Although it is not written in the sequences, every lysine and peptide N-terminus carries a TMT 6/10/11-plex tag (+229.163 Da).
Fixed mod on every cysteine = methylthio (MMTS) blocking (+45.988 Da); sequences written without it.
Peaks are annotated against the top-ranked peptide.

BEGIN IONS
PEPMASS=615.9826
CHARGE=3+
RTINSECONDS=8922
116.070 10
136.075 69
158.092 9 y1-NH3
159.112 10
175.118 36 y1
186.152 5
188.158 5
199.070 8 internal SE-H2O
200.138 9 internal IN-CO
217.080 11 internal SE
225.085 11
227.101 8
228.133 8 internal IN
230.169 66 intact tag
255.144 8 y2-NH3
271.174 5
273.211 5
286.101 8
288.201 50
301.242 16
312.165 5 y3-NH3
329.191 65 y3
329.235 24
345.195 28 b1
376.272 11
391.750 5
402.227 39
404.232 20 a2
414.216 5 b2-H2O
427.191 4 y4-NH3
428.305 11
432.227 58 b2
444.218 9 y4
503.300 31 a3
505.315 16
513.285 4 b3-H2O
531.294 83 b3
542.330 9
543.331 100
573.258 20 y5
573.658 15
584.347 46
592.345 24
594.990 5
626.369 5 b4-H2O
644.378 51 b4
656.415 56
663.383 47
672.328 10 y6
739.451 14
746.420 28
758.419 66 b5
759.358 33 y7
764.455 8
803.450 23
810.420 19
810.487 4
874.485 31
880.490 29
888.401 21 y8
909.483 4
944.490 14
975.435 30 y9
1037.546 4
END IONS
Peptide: DSVINLSESVEDGPR (99%)
Mods: only the fixed ones | Calculated monoisotopic mass: 1844.9319 Da | Intensity explained: 47% | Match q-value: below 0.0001 | Precursor neutral mass: 1844.926 Da
Likely co-fragmented peptide: VVDLM[Oxidation]AYM[Oxidation]ASKE, 3+, precursor 616.32. Ions: b2 428.305, y2 505.315, b3 543.331, y3 592.345, b4 656.415, y4 663.383, b5 803.450, y5 810.420, b6 874.485, b7 1037.546

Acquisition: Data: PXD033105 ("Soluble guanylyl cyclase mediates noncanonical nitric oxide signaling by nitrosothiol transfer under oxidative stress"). The study covers Mus musculus and Rattus norvegicus. The study asks how soluble guanylyl cyclase (GC1) alpha subunit transfers nitrosothiols to other proteins (transnitrosation) under oxidative stress, including to oxidized thioredoxin 1 and RhoA. Cysteine S-nitrosation targets were identified by TMT-labelled quantitative proteomics with biotin-switch enrichment of modified peptides. Enzyme used for proteolysis: trypsin. Which instrument? Q Exactive HF.